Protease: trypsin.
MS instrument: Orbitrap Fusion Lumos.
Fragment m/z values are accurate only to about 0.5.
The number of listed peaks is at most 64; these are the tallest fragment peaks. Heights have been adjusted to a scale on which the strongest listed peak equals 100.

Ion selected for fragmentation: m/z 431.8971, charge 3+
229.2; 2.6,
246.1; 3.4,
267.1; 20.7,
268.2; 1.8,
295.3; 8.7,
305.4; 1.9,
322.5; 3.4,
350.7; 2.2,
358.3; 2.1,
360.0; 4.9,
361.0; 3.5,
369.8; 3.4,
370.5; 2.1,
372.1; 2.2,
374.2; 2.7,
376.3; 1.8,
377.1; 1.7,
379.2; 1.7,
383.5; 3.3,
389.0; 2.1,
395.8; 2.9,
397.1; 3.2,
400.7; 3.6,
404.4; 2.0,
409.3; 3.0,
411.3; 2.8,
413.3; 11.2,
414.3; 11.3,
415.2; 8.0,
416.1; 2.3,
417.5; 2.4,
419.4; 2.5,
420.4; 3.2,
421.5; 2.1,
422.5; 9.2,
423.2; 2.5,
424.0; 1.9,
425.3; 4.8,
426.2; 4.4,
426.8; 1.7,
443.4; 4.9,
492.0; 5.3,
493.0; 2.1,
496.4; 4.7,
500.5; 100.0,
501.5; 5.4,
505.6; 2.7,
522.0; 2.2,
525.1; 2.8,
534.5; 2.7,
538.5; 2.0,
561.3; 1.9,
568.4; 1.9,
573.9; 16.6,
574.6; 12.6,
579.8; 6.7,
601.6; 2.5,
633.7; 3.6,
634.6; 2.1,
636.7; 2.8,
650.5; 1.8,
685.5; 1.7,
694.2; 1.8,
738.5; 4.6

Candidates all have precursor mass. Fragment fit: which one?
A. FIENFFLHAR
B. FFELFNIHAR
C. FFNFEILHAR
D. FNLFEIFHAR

FFNFEILHAR, labeled C.

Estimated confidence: 99%
Peaks accounted for:
500.5 → y8++
573.9 → y9++
295.3 → b2
496.4 → y4
738.5 → y6
369.8 → y6++
409.3 → b3